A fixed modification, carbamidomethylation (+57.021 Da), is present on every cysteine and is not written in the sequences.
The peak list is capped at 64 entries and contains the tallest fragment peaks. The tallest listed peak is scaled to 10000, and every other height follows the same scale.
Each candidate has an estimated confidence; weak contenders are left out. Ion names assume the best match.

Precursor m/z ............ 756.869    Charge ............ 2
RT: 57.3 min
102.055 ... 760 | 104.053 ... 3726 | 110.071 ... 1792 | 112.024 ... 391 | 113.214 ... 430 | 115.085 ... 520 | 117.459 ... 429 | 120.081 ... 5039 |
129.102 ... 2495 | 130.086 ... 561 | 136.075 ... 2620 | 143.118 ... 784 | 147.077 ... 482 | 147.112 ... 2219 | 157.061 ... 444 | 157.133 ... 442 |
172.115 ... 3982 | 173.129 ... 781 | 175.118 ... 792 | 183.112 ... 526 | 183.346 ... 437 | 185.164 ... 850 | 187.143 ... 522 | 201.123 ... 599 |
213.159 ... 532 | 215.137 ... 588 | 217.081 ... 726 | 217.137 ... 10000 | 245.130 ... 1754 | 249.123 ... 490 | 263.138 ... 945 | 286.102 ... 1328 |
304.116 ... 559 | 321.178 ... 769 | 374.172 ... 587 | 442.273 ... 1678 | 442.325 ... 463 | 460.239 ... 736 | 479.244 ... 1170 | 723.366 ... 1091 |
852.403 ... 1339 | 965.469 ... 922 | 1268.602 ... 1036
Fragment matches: 147.112 is y1 +K | 321.178 is y3 +SS | 479.244 is y5 +SA | 723.366 is y7 +ML | 852.403 is y8 +E | 1268.602 is y12 | 245.130 is b2 +ML | 129.102 is y1-18 | 130.086 is y1-17 | 217.137 is a2 | 173.129 is internal-LS-28 | 183.112 is internal-LS-18 | 201.123 is internal-LS | 217.081 is internal-SE | 374.172 is internal-IEM | 102.055 is imm E | 104.053 is imm M
Matches:
#1 MLSSEIEMLSASSK | probable, 90%
PTMs: none
Formula: C62H109N15O24S2
Calculated mass: 1511.7211 Da
Intensity explained: 52%
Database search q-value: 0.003
From protein: Methyl-accepting chemotaxis protein (HMPREF9195_00247, A0AA87NN39)
Protein positions: 562-575
Observed mass: 1511.723 Da
Order not shown by the fragments: M1-L2, S3-I6, M8-L9, S10-A11

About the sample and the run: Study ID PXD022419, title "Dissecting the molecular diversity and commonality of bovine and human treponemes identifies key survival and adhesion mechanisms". Recorded for this sample: material: cell pellet. Proteolysis: trypsin. The instrument was Q Exactive.